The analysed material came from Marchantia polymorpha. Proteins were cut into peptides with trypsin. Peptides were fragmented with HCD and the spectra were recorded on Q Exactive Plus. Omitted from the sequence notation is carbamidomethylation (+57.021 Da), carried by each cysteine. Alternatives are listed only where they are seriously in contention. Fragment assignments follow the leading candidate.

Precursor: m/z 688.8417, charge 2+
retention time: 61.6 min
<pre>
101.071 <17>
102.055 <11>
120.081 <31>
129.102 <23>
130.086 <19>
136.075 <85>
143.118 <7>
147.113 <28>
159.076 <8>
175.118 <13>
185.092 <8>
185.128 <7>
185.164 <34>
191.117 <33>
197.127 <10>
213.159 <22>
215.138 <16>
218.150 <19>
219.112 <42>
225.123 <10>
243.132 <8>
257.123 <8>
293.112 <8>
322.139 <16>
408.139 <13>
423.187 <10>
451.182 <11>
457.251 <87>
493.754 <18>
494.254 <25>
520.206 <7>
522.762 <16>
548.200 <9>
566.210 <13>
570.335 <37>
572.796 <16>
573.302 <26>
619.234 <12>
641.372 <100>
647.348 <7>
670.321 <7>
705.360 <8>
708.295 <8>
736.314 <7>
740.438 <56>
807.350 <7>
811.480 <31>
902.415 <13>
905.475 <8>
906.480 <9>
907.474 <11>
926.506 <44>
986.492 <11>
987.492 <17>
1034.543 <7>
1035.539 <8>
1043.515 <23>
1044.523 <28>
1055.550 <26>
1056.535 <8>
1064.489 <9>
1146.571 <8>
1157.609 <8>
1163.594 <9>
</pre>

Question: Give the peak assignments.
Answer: 175.118 y1; 457.251 y5; 570.335 y6; 641.372 y7; 740.438 y8; 811.480 y9; 926.506 y10; 1055.550 y11; 159.076 b2; 322.139 b3; 451.182 b4; 566.210 b5; 736.314 b7; 807.350 b8; 548.200 b5-H2O; 619.234 b6-H2O; 902.415 b9-H2O; 423.187 a4; 185.128 AL internal; 293.112 YE internal; 408.139 YED internal; 102.055 imm. E; 136.075 imm. Y

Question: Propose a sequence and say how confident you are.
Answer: {"TGYEDAVALPAGGR": "99%"}

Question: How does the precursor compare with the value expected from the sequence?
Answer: Using the theoretical m/z of 688.8439, one obtains an error of -3.2 ppm.

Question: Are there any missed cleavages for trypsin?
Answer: None were missed.

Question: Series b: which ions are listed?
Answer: b2, b3, b4, b5, b7 and b8.